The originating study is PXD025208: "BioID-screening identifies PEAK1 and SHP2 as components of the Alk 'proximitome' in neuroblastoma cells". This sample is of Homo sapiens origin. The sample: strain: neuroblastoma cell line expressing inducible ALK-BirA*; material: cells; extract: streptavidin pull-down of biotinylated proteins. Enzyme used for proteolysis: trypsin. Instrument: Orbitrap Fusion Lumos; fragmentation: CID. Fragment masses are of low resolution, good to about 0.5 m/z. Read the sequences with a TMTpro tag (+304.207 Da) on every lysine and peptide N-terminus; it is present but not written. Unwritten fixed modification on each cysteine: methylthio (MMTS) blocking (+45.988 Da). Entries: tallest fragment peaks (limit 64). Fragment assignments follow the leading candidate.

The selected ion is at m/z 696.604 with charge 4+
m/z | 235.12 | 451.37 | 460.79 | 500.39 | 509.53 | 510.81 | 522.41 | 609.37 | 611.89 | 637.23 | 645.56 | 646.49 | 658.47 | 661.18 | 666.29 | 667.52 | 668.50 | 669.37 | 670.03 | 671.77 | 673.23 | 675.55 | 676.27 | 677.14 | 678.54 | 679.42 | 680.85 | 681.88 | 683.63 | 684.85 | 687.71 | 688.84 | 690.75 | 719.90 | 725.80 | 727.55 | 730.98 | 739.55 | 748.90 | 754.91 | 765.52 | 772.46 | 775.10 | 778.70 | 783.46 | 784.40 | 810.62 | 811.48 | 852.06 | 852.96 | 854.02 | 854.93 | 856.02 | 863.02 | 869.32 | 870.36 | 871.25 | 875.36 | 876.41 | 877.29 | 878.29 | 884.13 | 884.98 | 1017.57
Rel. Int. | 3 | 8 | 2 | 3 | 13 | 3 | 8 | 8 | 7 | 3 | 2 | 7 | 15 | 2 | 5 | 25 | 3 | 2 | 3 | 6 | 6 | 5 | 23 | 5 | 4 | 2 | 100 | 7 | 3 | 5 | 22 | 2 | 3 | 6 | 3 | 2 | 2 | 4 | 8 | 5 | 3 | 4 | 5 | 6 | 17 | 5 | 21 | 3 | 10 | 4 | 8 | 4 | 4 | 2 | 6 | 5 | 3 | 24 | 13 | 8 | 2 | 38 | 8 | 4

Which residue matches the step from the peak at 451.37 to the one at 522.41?
Gap 71.04: alanine (A), residue mass 71.04.

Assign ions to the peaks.
884.13 is b14^2+, 875.36 is b14-H2O^2+ or b14-NH3^2+, 810.62 is b13^2+, 783.46 is y5, 509.53 is y7^2+, 522.41 is y2, 451.37 is y1, 784.40 is y5 isotope, 1017.57 is y7, 765.52 is y5-H2O

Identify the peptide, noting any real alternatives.
YRPGYSSSSTSAAM(ox)PHSSSAK [secure]

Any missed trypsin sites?
No, none.